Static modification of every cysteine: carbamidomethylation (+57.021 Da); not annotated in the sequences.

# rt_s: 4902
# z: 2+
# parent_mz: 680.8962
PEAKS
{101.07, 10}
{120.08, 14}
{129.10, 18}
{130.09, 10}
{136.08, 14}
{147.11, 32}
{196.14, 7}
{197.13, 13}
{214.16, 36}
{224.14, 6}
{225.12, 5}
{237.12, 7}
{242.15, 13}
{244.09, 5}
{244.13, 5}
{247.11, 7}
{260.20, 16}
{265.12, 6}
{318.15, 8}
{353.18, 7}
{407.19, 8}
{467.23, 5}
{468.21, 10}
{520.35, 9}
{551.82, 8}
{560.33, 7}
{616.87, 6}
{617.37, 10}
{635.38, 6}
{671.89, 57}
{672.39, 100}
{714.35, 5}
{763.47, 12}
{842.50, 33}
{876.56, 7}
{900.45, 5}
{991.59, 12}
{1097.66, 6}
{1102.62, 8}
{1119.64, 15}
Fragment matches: 147.11 y1 +K; 260.20 y2 +L; 520.35 y4 +FL; 635.38 y5 +D; 763.47 y6 +K; 876.56 y7 +I; 991.59 y8 +D; 1119.64 y9 +Q; 560.33 y9²⁺; 616.87 y10²⁺ +I; 242.15 b2 +QI; 129.10 y1-H2O; 130.09 y1-NH3; 617.37 y5-H2O; 1102.62 y9-NH3; 551.82 y9-NH3²⁺; 224.14 b2-H2O; 225.12 b2-NH3; 353.18 b3-NH3; 467.23 b4-H2O; 468.21 b4-NH3; 101.07 a1; 214.16 a2; 671.89 parent-H2O²⁺; 672.39 parent-NH3²⁺; 244.09 QD internal; 244.13 KD internal; 120.08 imm(F)
Best hit: QIQDIKDFLLK
Estimated probability: 0.99
Error: +1.2 ppm; Explained intensity: 79%; Cleavages seen: 9 of 10

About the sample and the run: Species in the dataset: Caenorhabditis briggsae and Pristionchus pacificus. Gravid adult lysate immunoprecipitation; short SDS-PAGE run, in-gel trypsin digestion, StageTip desalting; nano-LC C18 94 min gradient on Q Exactive Plus, top 10 data-dependent acquisition, label-free quantification with MaxQuant. The proteins were cleaved with trypsin. Run on Q Exactive Plus, fragmented with HCD.